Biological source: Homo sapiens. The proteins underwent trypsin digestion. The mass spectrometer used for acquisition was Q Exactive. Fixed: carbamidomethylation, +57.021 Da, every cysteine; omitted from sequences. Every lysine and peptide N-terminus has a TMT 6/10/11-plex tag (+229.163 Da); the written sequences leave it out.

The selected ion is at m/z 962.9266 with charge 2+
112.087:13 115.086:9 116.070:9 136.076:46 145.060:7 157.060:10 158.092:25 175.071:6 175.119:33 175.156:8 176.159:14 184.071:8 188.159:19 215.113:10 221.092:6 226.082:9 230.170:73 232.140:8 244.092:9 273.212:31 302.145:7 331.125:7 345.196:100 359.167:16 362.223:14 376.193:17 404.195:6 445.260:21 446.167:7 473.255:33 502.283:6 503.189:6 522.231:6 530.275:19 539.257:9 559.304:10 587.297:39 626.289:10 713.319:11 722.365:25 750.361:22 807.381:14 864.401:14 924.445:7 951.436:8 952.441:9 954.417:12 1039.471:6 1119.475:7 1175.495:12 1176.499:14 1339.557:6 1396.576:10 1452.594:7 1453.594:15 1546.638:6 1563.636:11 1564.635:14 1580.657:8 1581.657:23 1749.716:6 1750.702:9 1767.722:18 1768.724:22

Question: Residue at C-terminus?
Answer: Arginine, i.e. R.

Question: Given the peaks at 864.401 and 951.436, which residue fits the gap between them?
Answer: That is a gap of 87.035, so it matches serine (S) (residue mass 87.032).

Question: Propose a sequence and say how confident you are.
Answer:
- N[Deamidated]QGGYGGSSSSSSYGSGR (confidence 99%)

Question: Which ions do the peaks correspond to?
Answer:
175.119 y1+ +R
232.140 y2+ +G
376.193 y4+ +GS
539.257 y5+ +Y
626.289 y6+ +S
713.319 y7+ +S
1175.495 y13+
1452.594 y16+ +GGY
1580.657 y17+ +Q
345.196 b1+ +N[Deamidated]
473.255 b2+ +Q
530.275 b3+ +G
587.297 b4+ +G
750.361 b5+ +Y
807.381 b6+ +G
864.401 b7+ +G
951.436 b8+ +S
158.092 y1-NH3+
215.113 y2-NH3+
302.145 y3-NH3+
359.167 y4-NH3+
522.231 y5-NH3+
1563.636 y17-NH3+
445.260 a2+
502.283 a3+
559.304 a4+
722.365 a5+
954.417 precursor-NH3++
145.060 internal GS
157.060 internal SS-H2O
175.071 internal SS
221.092 internal GY
112.087 immonium R-NH3
136.076 immonium Y
230.170 tag ion
952.441 b8+ isotope
1176.499 y13+ isotope
1564.635 y17-NH3+ isotope

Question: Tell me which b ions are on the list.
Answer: b1, b2, b3, b4, b5, b6, b7 and b8.

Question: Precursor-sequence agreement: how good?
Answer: Error -0.6 ppm vs. calculated m/z 962.9272.

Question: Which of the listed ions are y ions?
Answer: y1, y2, y4, y5, y6, y7, y13, y16 and y17.